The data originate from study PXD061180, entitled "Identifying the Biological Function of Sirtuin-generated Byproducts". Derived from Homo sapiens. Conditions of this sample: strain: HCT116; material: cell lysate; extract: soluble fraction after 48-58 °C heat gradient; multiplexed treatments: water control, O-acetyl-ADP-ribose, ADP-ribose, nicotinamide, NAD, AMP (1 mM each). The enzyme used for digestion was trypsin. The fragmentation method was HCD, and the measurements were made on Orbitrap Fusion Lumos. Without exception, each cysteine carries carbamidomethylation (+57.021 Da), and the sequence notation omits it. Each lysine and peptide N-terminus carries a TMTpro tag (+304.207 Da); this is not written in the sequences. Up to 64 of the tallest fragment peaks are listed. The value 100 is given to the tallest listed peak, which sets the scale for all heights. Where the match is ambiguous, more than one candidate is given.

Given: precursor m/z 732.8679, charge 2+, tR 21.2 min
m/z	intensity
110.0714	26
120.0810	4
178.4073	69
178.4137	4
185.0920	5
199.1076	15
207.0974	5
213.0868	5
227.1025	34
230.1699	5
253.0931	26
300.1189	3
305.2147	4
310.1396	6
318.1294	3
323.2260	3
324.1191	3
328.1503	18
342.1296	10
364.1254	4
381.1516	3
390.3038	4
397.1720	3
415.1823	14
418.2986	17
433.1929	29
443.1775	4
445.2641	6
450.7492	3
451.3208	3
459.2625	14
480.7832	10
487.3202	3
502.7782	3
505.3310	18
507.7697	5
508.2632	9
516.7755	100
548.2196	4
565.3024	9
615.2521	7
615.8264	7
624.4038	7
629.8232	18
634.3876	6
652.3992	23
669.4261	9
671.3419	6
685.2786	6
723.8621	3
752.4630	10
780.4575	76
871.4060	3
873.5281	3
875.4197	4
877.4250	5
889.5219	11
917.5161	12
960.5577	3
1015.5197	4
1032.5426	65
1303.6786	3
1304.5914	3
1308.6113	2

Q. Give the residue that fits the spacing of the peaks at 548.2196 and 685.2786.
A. Gap of 137.0590 observed, consistent with residue mass 137.0589 for histidine (H).

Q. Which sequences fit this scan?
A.
* LSFQHDPETS, probability 99%

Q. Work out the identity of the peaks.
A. b6²⁺ = 516.7755, b4 = 780.4575, b6 = 1032.5426, PE internal = 227.1025, y4 = 433.1929, HD internal = 253.0931, imm(H) = 110.0714, b3 = 652.3992, b8²⁺ = 629.8232, b2 = 505.3310, PET internal = 328.1503, b1 = 418.2986, PE-CO internal = 199.1076, b5²⁺ = 459.2625, y4-H2O = 415.1823, b5 = 917.5161, a5 = 889.5219, a4 = 752.4630, DPE internal = 342.1296, b6-NH3²⁺ = 508.2632, b7²⁺ = 565.3024, a3 = 624.4038, b9-H2O²⁺ = 671.3419, PET-H2O internal = 310.1396, y6 = 685.2786, b3-H2O = 634.3876, y2 = 207.0974, DP internal = 213.0868, b6-H2O²⁺ = 507.7697, DP-CO internal = 185.0920, DPET internal = 443.1775, intact tag = 305.2147, imm(F) = 120.0810, y5 = 548.2196, a1 = 390.3038, b6-NH3 = 1015.5197, p-H2O²⁺ = 723.8621, y3-H2O = 318.1294, b5-NH3²⁺ = 450.7492, QHD internal = 381.1516, b2-H2O = 487.3202, DPE-H2O internal = 324.1191

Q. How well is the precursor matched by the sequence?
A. From the calculated m/z, 732.8681, an error of -0.3 ppm follows.